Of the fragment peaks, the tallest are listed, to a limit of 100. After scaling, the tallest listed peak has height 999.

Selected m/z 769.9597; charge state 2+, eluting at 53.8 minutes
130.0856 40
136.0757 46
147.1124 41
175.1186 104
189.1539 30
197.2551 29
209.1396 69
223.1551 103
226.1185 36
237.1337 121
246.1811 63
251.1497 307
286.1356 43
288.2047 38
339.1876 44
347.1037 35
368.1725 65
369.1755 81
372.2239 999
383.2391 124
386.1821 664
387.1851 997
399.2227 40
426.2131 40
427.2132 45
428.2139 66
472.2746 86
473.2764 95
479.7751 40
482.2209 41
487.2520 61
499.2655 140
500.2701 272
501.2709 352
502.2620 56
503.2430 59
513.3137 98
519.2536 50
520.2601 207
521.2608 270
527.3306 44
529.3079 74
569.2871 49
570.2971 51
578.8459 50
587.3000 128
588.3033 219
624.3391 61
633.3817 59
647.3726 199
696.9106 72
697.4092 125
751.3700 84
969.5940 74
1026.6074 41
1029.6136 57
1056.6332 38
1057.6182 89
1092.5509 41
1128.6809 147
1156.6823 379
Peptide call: RKLDLFANVVHVK
Reliability: confident, 99%
Theoretical neutral mass: 1537.9093 Da
Precursor error: -2.9 ppm
Share of listed intensity explained: 19%
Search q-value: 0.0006
Neutral mass: 1537.905 Da
Order not shown by the fragments: R1-D4, L5-N8
Ions assigned: y1 147.1124 | y2 246.1811 | y3 383.2391 | y9 1026.6074 | b4 513.3137 | b8++ 479.7751 | b9 1057.6182 | b9++ 529.3079 | b10 1156.6823 | b10++ 578.8459 | b11++ 647.3726 | b12++ 696.9106 | y1-NH3 130.0856 | a9 1029.6136 | a10 1128.6809

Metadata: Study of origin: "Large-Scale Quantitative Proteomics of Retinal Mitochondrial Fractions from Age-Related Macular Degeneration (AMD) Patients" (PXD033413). Sample from Homo sapiens. Experimental condition: material: retinal pigment epithelium, organelle-enriched fraction; clinical group: early AMD (Minnesota Grading System stage 2). The enzyme used for digestion was trypsin. Data acquired on Orbitrap Fusion Lumos.